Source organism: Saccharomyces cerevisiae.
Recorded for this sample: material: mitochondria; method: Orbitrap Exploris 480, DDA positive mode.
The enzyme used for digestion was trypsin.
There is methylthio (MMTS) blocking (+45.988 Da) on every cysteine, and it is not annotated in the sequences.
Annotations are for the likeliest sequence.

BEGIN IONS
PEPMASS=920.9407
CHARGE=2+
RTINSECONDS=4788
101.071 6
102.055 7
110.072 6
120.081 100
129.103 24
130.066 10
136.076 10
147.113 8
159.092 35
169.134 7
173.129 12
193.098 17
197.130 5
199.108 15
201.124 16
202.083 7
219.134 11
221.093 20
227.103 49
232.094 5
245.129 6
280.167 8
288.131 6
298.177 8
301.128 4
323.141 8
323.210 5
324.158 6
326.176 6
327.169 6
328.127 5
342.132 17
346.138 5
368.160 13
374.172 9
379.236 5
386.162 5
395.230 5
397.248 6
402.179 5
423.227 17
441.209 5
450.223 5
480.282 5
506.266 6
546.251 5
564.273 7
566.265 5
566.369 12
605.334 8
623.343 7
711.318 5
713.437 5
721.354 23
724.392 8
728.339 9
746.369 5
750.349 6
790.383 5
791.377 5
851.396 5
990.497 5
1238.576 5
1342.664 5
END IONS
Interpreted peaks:
147.113,y1 +K
724.392,y6
129.103,y1-H2O
102.055,imm(E)
120.081,imm(F)
159.092,imm(W)
Assignment: KVWDDIMNDFESTIK
Probability: 0.60
Measured neutral mass: 1839.867 Da